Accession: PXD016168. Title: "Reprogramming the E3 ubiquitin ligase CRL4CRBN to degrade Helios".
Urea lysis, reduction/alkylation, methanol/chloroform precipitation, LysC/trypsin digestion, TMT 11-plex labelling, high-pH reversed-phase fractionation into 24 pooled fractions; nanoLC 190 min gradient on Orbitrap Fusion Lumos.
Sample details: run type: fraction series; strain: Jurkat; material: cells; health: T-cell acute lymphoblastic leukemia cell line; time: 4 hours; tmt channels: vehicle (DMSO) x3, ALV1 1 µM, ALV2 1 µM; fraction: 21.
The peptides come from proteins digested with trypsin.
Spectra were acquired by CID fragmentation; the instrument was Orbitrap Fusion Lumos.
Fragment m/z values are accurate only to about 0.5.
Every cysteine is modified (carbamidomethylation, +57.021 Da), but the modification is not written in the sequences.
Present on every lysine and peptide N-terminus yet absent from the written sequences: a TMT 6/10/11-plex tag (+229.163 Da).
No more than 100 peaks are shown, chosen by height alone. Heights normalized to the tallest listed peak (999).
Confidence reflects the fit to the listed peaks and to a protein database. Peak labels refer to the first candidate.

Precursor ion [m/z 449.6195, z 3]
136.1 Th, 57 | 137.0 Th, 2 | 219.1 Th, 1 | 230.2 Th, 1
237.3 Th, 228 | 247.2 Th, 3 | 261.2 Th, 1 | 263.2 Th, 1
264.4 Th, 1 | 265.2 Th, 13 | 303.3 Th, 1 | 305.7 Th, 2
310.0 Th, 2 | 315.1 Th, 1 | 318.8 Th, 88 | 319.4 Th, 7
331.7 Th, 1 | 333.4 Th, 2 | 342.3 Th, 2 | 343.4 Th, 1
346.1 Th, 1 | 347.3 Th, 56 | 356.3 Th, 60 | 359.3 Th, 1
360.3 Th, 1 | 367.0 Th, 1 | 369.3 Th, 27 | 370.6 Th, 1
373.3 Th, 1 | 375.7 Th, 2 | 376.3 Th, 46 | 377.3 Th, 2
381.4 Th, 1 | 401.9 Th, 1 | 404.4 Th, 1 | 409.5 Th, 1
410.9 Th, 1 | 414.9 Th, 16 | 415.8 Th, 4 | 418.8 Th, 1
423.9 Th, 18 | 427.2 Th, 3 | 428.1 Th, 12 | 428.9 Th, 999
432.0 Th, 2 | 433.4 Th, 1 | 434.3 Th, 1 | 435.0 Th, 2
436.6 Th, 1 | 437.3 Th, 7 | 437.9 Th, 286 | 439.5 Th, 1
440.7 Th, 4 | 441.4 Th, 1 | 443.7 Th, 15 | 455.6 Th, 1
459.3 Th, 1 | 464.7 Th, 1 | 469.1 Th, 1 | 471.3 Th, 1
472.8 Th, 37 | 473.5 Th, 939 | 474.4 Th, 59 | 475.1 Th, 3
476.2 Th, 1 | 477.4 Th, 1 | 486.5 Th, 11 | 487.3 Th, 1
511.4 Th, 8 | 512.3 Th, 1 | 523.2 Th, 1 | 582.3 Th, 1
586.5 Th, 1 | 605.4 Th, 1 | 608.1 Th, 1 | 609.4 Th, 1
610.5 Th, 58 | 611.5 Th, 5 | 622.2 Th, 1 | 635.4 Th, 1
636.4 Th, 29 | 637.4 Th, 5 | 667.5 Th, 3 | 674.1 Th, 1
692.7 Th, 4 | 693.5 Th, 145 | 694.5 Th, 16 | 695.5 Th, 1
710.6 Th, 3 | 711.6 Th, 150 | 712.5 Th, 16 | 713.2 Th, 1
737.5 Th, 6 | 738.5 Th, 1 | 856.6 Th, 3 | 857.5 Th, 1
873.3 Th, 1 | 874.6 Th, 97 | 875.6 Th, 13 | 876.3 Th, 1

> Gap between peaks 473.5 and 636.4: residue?
The observed gap, 162.9, agrees with the residue mass of tyrosine (Y), 163.1.

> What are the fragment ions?
y1 +K	376.3
y2 +P	473.5
y2++	237.3
y3 +Y	636.4
y3++	318.8
y4++ +T	369.3
b4	610.5
b5 +T	711.6
b5++	356.3
b6 +Y	874.6
b6++	437.9
b5-H2O	693.5
b5-H2O++	347.3
b6-H2O++	428.9
immonium Y	136.1
y1 iso1	377.3
y2 iso1	474.4
b4 iso1	611.5
y3 iso1	637.4
b5-H2O iso1	694.5
b5 iso1	712.5
b6 iso1	875.6

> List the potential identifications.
{"IPAVTYPK": "near certain"}

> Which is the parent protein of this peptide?
tRNA methyltransferase 10 homolog C (TRMT10C, Q7L0Y3), residues 44 to 51.